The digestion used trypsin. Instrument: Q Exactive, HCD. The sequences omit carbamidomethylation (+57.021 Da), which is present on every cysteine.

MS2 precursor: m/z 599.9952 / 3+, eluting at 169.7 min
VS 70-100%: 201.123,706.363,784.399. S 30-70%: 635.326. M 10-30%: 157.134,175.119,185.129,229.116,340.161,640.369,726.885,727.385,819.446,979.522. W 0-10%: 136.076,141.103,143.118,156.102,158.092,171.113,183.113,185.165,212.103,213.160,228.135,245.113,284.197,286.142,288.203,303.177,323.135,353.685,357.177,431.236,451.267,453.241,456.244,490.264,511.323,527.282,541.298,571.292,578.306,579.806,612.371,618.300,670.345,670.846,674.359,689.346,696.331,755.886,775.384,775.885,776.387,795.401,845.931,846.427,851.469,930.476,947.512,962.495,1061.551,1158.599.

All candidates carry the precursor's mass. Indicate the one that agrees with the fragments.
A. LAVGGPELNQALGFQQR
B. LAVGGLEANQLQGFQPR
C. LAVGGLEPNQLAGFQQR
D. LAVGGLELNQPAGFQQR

It is C, LAVGGLEPNQLAGFQQR. Totals of matched b and y ions: 12 for A, 7 for B, 18 for C and 13 for D.

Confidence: 99%
Ions assigned:
  175.119 y1 +R
  303.177 y2 +Q
  431.236 y3 +Q
  578.306 y4 +F
  635.326 y5 +G
  706.363 y6 +A
  353.685 y6^2
  819.446 y7 +L
  947.512 y8 +Q
  1061.551 y9 +N
  1158.599 y10 +P
  579.806 y10^2
  185.129 b2 +LA
  284.197 b3 +V
  511.323 b6 +GGL
  640.369 b7 +E
  851.469 b9 +PN
  979.522 b10 +Q
  158.092 y1-NH3
  618.300 y5-NH3
  930.476 y8-NH3
  571.292 y10-NH3^2
  962.495 b10-NH3
  157.134 a2
  612.371 a7
  143.118 AV-CO internal
  171.113 AV internal
  212.103 PN internal
  228.135 AVG internal
  340.161 PNQ internal
  357.177 GGLE internal